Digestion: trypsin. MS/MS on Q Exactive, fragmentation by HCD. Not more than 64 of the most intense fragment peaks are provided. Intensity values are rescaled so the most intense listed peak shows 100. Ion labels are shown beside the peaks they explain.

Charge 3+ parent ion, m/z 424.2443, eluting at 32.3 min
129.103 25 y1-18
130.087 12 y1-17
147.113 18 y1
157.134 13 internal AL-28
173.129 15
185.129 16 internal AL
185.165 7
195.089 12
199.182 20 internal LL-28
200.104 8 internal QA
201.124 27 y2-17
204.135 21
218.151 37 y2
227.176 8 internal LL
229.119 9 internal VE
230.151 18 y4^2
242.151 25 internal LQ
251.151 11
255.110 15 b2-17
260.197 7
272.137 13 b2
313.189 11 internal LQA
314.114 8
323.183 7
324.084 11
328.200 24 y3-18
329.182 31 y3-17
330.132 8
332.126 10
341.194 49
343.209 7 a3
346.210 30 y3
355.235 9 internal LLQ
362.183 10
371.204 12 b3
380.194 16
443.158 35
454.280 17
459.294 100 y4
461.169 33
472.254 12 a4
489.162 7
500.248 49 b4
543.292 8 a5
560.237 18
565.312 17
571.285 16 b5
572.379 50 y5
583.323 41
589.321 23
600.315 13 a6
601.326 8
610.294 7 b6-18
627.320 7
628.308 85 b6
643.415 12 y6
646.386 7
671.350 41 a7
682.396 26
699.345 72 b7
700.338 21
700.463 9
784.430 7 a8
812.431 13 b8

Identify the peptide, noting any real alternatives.
N[Deamidated]RVEAGALLQAK [99%]

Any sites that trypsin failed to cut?
1 left uncut: after R2.

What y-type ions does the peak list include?
y1, y2, y3, y4, y5 and y6.

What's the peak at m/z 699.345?
The ion b7 accounts for m/z 699.345: the first 7 residues (NRVEAGA), charge 1+.

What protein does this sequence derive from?
Phakinin (BFSP2, Q13515), residues 286 to 297.